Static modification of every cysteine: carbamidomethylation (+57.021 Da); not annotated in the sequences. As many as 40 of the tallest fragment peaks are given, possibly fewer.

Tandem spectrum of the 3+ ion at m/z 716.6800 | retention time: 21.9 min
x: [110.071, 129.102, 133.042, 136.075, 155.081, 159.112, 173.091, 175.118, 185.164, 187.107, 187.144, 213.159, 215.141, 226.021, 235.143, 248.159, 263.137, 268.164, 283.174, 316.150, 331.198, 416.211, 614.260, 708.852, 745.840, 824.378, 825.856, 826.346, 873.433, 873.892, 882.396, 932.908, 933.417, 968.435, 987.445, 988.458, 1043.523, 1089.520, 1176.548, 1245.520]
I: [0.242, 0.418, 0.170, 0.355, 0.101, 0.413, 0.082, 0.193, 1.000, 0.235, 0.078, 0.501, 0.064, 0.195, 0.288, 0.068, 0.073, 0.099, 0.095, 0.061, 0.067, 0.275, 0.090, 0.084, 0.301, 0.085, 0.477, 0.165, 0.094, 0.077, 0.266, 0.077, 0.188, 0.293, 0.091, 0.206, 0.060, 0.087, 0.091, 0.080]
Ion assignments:
416.211 → y4
873.433 → y8
988.458 → y9
1089.520 → y10
1176.548 → y11
745.840 → y14^2
825.856 → y15^2
882.396 → y16^2
932.908 → y17^2
968.435 → y18^2
213.159 → b2
873.892 → y16-NH3^2
185.164 → a2
155.081 → internal PG
173.091 → internal AT
283.174 → internal PGK
133.042 → C(cam) immonium
Candidate peptides: {"VLATLCGQESTDTERAPGKD": "99%"}
Modifications: only the fixed ones; Molecular formula: C87H146N26O35S; Theoretical neutral mass: 2147.0165 Da; Matched intensity: 53%; Backbone bonds with an ion: 10 of 19

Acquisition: Origin (species): Homo sapiens. Sample details: material: urine; clinical group: healthy; extract: protein fraction (ultrafiltration retentate, digested); fraction: fraction 6; method: LC-MS/MS, Q Exactive. Fragmentation was done with HCD.